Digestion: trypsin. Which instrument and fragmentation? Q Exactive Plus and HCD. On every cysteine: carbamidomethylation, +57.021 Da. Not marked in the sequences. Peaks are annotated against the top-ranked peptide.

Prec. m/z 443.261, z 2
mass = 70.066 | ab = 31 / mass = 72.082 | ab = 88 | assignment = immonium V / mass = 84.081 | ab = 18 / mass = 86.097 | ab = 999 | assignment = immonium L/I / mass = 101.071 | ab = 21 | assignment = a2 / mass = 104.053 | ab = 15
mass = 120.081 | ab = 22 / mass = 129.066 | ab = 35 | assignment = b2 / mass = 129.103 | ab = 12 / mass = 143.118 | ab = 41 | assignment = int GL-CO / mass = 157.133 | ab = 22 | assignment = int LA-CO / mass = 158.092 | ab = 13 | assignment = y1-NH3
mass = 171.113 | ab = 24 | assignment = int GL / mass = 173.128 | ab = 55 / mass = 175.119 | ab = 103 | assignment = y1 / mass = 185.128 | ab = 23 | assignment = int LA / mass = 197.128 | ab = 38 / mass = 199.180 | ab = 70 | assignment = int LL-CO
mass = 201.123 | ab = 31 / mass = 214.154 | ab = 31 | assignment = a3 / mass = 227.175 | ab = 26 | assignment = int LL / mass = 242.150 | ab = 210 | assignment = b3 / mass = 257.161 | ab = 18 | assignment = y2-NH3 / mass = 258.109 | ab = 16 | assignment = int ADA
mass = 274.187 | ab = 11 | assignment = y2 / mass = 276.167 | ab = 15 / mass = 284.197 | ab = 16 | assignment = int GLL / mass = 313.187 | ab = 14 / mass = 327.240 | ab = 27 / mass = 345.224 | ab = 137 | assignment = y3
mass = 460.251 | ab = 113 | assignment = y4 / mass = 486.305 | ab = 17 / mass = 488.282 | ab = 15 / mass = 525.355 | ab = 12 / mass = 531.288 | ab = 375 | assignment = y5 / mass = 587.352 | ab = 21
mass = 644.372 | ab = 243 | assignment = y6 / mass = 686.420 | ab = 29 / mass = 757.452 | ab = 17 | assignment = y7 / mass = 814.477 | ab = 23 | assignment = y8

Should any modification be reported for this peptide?
No, none to report.

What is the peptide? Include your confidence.
AGLLADAVR
Confidence in the match: almost certain

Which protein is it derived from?
Peptidase, M16 family (CCNA_03699, A0A0H3CC94), residues 388 to 396.

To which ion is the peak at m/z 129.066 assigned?
m/z 129.066 is identified as b2, representing the first 2 residues (AG), charge 1+.